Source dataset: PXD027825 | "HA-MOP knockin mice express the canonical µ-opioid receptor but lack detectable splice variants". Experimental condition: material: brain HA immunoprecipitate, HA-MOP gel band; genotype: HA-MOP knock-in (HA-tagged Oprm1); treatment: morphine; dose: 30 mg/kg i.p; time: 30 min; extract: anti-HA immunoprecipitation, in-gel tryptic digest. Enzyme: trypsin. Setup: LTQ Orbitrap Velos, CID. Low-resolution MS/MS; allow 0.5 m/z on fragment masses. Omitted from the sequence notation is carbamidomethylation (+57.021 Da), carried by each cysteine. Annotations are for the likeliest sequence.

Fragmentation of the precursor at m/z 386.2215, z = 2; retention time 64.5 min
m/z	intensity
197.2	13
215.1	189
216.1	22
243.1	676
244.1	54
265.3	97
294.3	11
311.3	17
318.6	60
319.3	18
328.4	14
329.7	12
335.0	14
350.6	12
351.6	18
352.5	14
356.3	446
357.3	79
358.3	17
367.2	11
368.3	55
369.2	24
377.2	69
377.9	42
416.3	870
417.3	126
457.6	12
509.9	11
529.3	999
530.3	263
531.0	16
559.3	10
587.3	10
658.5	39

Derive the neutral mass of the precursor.
770.428 Da, found by subtracting 1.00728 from the m/z and multiplying the difference by 2.

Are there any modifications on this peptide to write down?
Modifications to report: none.

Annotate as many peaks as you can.
y4 416.3 | y5 529.3 | y5^2 265.3 | y6 658.5 | b2 243.1 | b3 356.3 | a2 215.1 | precursor-H2O^2 377.2 | b3 isotope 357.3 | y4 isotope 417.3 | y5 isotope 530.3

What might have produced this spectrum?
LELPGSR
Probability: 0.98
Not ruled out: none close

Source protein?
Zinc finger protein Eos (Ikzf4, Q8C208), residues 414 to 420.

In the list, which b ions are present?
b2 and b3.